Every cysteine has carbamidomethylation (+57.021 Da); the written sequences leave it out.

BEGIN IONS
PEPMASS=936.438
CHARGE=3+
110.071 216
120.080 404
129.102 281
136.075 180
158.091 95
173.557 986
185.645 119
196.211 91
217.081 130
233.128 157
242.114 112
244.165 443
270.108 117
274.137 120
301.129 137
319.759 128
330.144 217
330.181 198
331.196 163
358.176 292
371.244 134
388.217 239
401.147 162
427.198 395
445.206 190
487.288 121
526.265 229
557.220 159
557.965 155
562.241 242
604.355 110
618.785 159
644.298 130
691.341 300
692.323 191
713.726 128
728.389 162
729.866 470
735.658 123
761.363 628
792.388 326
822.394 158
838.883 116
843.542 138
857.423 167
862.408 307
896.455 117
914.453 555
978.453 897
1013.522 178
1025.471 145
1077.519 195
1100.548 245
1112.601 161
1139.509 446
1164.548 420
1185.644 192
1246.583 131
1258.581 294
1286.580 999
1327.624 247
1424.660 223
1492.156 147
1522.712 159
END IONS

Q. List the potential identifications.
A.
1. TDTFLFHYNFPPYSVGETGM[Oxidation]VGSPK (high)

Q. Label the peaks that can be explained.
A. 110.071 immonium H, 120.080 immonium F, 129.102 y(1)-H2O, 136.075 immonium Y, 217.081 b(2), 242.114 internal GSP, 244.165 y(2), 301.129 internal HY, 331.196 y(3), 358.176 internal PPY, 388.217 y(4), 445.206 internal PPYS, 487.288 y(5), 562.241 internal FHYN, 691.341 y(7), 692.323 b(11)^2, 728.389 y(8)-CH4SO, 761.363 y(15)^2, 792.388 y(8), 857.423 y(9)-CH4SO, 862.408 b(7), 914.453 y(10)-CH4SO, 978.453 y(10), 1013.522 y(11)-CH4SO, 1025.471 b(8), 1077.519 y(11), 1100.548 y(12)-CH4SO, 1139.509 b(9), 1164.548 y(12), 1258.581 a(10), 1286.580 b(10), 1327.624 y(13), 1424.660 y(14)

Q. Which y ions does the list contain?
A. y2, y3, y4, y5, y7, y8, y10, y11, y12, y13, y14 and y15.

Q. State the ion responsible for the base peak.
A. m/z 1286.580 is b(10): the first 10 residues (TDTFLFHYNF), charge 1+.